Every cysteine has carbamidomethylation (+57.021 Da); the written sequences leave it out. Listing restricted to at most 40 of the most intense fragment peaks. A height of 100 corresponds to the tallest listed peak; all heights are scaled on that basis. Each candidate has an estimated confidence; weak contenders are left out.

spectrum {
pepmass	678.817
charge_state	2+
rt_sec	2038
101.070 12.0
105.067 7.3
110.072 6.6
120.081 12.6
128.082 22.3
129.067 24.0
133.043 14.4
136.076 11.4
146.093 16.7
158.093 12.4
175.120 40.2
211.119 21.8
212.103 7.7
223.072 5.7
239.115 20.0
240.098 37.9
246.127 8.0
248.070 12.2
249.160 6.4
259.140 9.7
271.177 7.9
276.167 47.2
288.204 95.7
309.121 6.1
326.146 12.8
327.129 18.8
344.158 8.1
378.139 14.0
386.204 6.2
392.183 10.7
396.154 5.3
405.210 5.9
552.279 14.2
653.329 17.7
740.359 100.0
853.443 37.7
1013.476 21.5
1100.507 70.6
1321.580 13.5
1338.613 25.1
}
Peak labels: 175.120: y1 +R, 276.167: y2 +T, 405.210: y3 +E, 552.279: y4 +F, 653.329: y5 +T, 740.359: y6 +S, 853.443: y7 +I, 1013.476: y8 +C, 1100.507: y9 +S, 344.158: b3 +QQS, 158.093: y1-NH3, 259.140: y2-NH3, 239.115: b2-H2O, 240.098: b2-NH3, 326.146: b3-H2O, 327.129: b3-NH3, 101.070: a1, 248.070: internal SC, 120.081: F immonium, 133.043: C(cam) immonium
Proposed peptides:
- QQSCISTFETR	secure, 99%
Mods: only the fixed ones | Chemical formula: C55H89N17O21S | Share of listed intensity explained: 62% | Source protein: Uncharacterized protein (HMPREF9195_01478, A0AA87NQQ0) | Position in protein: 444-454 | Neutral mass: 1355.619 Da

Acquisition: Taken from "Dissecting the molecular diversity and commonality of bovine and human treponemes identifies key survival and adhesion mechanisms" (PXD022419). Recorded for this sample: material: cell pellet. The proteins had been digested by trypsin. The instrument in this experiment was Q Exactive.